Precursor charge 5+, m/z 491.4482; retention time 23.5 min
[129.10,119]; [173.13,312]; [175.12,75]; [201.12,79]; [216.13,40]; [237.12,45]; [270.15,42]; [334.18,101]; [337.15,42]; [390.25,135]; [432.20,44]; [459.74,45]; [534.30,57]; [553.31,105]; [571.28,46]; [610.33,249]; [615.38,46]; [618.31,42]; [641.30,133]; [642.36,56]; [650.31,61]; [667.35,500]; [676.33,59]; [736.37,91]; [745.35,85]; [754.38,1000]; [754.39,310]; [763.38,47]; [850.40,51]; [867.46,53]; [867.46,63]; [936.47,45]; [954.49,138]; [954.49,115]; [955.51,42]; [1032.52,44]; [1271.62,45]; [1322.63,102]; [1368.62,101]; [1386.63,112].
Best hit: KSM[Oxidation]SSSSSRPFTSLSLSGGYSKR
Estimated confidence: near certain, 99%
Other possibilities: n/a
Mods: oxidation on M3; Chemical formula: C102H169N31O37S; Calculated monoisotopic mass: 2452.2016 Da; Precursor mass error: +1.2 ppm; Intensity explained: 65%; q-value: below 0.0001; Neutral mass: 2452.205 Da; Order not fixed by the main ion series: K1-S2, M3-T12, S21-K22
Peak labels:
  175.12 y1
  390.25 y3
  553.31 y4
  610.33 y5
  667.35 y6
  334.18 y6 2+
  754.38 y7
  867.46 y8
  954.49 y9
  534.30 y10 2+
  216.13 b2
  650.31 b12 2+
  1386.63 b13
  850.40 b16 2+
  736.37 y7-H2O
  936.47 y9-H2O
  432.20 b4-H2O
  641.30 b12-H2O 2+
  1322.63 b13-CH4SO
  1368.62 b13-H2O

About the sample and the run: The sample analysed here came from Cyprinus carpio. Mucus solubilized in urea/thiourea/CHAPS lysis buffer, sonicated; 1D SDS-PAGE, silver staining, in-gel trypsin digestion; nano-LC on a 25 cm PepMap C18 column, TripleTOF 5600+ with IDA library runs and SWATH quantification. Conditions of this sample: material: skin mucus; treatment: Ichthyophthirius multifiliis exposure by cohabitation; time: 1 day post-exposure; group: exposed 1 day. Digestion protease: trypsin. Analysis was carried out on TripleTOF 5600.